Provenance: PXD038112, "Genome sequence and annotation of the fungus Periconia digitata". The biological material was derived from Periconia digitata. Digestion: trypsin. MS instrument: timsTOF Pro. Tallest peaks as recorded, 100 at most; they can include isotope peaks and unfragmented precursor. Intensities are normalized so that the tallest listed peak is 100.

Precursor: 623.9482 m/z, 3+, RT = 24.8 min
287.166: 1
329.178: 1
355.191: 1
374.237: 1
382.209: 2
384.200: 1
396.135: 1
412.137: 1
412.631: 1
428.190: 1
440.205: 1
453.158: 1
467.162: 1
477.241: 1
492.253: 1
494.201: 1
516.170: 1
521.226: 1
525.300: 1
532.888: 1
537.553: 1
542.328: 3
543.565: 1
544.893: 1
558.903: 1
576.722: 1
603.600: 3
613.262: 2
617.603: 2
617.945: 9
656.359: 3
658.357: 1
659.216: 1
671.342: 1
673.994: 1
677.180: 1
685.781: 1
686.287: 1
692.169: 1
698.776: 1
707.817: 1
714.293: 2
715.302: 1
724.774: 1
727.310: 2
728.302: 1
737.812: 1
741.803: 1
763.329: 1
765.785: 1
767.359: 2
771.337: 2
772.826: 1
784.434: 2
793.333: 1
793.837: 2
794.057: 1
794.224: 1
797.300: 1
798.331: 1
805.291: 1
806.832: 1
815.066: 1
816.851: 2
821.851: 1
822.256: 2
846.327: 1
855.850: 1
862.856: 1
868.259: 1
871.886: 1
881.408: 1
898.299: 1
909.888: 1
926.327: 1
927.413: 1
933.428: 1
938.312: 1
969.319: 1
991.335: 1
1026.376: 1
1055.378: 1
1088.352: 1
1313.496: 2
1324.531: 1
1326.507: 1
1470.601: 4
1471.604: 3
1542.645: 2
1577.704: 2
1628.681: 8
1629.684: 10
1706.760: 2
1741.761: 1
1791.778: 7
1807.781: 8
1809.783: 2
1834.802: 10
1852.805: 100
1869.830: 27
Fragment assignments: 374.237 (y3+ +VQK); 542.328 (y5+ +PA); 656.359 (y6+ +N); 784.434 (y7+ +Q); 1470.601 (y13+); 771.337 (y14++ +A); 1628.681 (y15+ +S); 543.565 (y15+++); 1741.761 (y16+ +L); 329.178 (b3+ +QLS); 525.300 (y5-NH3+); 384.200 (y7-NH3++); 698.776 (y12-NH3++); 727.310 (y13-NH3++); 862.856 (y16-NH3++); 382.209 (b4-H2O+); 440.205 (b5-NH3+); 617.945 (prec-H2O+++); 1869.830 (prec+); 1471.604 (y13+ M+1); 1629.684 (y15+ M+1)
Peptide: QLSAGVNDFTQNPAVQK, carrying an iron(III) ion in place of three protons (+52.911 Da) at an undetermined site, probability 0.40